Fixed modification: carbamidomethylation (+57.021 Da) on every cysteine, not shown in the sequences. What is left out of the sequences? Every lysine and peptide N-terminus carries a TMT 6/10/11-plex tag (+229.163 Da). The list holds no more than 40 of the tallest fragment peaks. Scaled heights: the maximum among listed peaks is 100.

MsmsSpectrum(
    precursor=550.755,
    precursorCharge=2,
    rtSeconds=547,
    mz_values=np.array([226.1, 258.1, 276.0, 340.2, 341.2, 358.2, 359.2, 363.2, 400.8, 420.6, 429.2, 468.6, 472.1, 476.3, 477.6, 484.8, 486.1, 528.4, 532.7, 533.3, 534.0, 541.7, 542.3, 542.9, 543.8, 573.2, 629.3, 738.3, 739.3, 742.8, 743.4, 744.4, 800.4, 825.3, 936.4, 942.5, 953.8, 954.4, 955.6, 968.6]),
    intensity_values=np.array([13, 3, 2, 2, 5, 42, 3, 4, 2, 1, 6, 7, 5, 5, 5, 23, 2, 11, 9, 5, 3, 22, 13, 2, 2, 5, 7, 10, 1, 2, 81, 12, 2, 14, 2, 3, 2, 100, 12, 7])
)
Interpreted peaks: 276.0 is y2 +EQ; 363.2 is y3 +S; 738.3 is b4; 825.3 is b5 +S; 954.4 is b6 +E; 258.1 is y2-H2O; 476.3 is b2-H2O; 936.4 is b6-H2O; 541.7 is precursor-H2O²⁺; 739.3 is b4 iso1
Candidates:
1. YTDESEQ (0.85)
Mods: only the fixed ones; Chemical formula: C43[13C]4H70N9[15N]O20; Theoretical neutral mass: 1099.4872 Da; Intensity explained: 36%; Bonds covered: 3 of 6; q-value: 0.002; Protein's organism: Escherichia coli; Order not shown by the fragments: Y1-E4

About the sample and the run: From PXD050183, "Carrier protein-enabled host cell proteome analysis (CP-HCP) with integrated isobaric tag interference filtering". Organism of origin: Escherichia coli. The digestion used trypsin. Precursors were fragmented using CID; instrument: Orbitrap Fusion. Fragment masses are of low resolution, good to about 0.5 m/z.